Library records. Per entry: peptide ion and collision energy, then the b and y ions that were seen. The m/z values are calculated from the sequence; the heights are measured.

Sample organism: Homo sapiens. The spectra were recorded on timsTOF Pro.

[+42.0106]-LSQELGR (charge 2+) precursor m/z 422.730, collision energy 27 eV
232.140 23 y2
345.224 23 y3
371.193 17 b3
474.267 10 y4
602.326 100 y5

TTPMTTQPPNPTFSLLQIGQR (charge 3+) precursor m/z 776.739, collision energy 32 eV
203.103 9 b2
300.155 13 b3
303.178 11 y2
357.716 16 y6^2+
360.199 36 y3
414.259 2 y7^2+
431.196 24 b4
457.775 20 y8^2+
473.283 30 y4
531.309 12 y9^2+
532.244 19 b5
601.342 69 y5
630.359 40 y11^2+
633.291 10 b6
687.380 10 y12^2+
714.426 77 y6
735.907 15 y13^2+
761.350 67 b7
784.433 100 y14^2+
827.510 19 y7
848.462 10 y15^2+
858.403 4 b8
898.986 11 y16^2+
914.542 40 y8
949.510 10 y17^2+
955.455 5 b9
1015.030 16 y18^2+
1061.610 35 y9
1063.557 15 y19^2+
1069.498 16 b10
1162.658 15 y10
1259.711 16 y11
1267.599 6 b12
1373.754 7 y12
1414.667 10 b13
1470.806 10 y13
1501.699 6 b14
1567.859 5 y14
1614.783 7 b15

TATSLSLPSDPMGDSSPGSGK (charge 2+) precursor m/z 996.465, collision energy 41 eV
474.256 12 b5
561.288 90 b6
619.305 67 y7
674.372 58 b7
973.484 39 b10
1019.446 100 y11
1221.505 51 y13
1318.558 24 y14

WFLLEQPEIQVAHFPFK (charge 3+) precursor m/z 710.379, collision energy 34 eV
334.155 55 b2
391.234 37 y3
538.302 47 y4
543.808 51 y9^2+
560.323 25 b4
656.856 59 y11^2+
675.361 100 y5
746.398 26 y6
785.407 80 y13^2+
841.949 50 y14^2+
845.467 25 y7
898.491 52 y15^2+
973.525 42 y8
1086.609 32 y9

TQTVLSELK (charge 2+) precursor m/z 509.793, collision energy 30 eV
260.197 100 y2
331.161 47 b3
476.271 72 y4
589.356 44 y5
688.424 52 y6
789.472 64 y7
917.530 39 y8

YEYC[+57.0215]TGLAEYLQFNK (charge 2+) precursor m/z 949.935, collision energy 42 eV
293.113 68 b2
408.224 62 y3
456.177 81 b3
536.283 55 y4
616.207 100 b4
649.367 65 y5
717.255 38 b5
812.430 44 y6
887.360 79 b7
941.473 47 y7
1012.510 31 y8
1125.594 32 y9
1182.615 12 y10
1250.503 46 b10
1283.663 19 y11
1363.588 14 b11
1638.714 15 b13

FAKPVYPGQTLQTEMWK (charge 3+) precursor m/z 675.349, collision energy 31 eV
333.192 21 y2
347.208 67 b3
411.694 62 y6^2+
430.737 70 b8^2+
464.233 57 y3
494.766 61 b9^2+
543.329 29 b5
545.290 70 b10^2+
593.275 30 y4
611.300 55 y10^2+
659.827 85 y11^2+
694.323 87 y5
706.392 61 b6
716.385 47 b13^2+
741.358 42 y12^2+
822.381 100 y6
860.466 72 b8
903.466 65 y15^2+
935.466 79 y7
988.525 28 b9
1036.513 53 y8
1089.573 32 b10
1164.572 33 y9
1221.593 28 y10
1318.646 31 y11
1330.715 29 b12